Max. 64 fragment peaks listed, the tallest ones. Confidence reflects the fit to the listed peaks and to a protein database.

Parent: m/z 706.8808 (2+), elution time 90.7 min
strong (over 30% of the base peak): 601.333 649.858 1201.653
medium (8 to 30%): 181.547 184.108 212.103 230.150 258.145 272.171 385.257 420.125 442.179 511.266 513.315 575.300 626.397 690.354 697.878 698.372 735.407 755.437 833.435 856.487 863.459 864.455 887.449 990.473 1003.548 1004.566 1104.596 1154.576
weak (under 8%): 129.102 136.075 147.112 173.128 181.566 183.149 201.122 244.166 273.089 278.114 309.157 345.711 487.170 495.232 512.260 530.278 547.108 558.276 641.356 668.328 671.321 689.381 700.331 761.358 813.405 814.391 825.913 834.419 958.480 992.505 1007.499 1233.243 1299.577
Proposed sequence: NPPTFTELQLPR (0.99)
Modified residues: none
Calculated mass: 1411.7460 Da
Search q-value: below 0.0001
Protein's organism: Mus musculus
Ions assigned: 649.858 [y11++], 1201.653 [y10], 601.333 [y10++], 184.108 [a2], 698.372 [precursor-NH3++], 856.487 [y7], 272.171 [y2], 697.878 [precursor-H2O++], 212.103 [b2], 626.397 [y5], 1104.596 [y9], 385.257 [y3], 1003.548 [y8], 755.437 [y6], 513.315 [y4], 309.157 [b3], 641.356 [y11-NH3++]

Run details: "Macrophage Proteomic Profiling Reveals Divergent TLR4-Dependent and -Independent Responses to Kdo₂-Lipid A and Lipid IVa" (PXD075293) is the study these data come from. Sample: Mus musculus. Sample conditions: strain: immortalized bone-marrow-derived macrophages (iBMDM); material: cells; genotype: wild type; treatment: Pam3CSK4 priming then transfected Kdo2-lipid A (double stimulation); time: 6 h priming then 24 h transfection. The sample was digested using trypsin. Mass spectrometer: LTQ Orbitrap Elite. Fragmentation method: HCD.